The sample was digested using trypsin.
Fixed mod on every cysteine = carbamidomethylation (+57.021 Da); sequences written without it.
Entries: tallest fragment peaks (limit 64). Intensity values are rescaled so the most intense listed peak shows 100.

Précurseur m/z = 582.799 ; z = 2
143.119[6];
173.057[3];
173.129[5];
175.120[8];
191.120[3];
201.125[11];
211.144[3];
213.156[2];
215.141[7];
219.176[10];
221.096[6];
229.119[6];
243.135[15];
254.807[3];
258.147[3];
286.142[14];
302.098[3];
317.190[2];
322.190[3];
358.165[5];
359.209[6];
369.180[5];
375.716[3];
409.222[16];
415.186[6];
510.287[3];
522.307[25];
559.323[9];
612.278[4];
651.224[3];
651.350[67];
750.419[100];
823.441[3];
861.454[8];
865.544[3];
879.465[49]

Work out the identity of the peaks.
173.057,b2
173.129,internal-LS-CO
175.120,y1
201.125,internal-LS
215.141,internal-LE-CO
229.119,internal-DL
243.135,internal-LE
258.147,a3
286.142,b3
322.190,y2
358.165,internal-DLE
375.716,y6++
409.222,y3
415.186,b4
522.307,y4
651.350,y5
750.419,y6
861.454,y7-H2O
879.465,y7

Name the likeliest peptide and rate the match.
1. GDLEVELSFR [0.99]

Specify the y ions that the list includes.
y1, y2, y3, y4, y5, y6 and y7.

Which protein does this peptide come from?
Vinexin (SORBS3, O60504), residues 467 to 476.

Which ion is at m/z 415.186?
The ion observed at m/z 415.186 is b4. It represents the first 4 residues (GDLE), charge 1+.

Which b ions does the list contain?
b2, b3 and b4.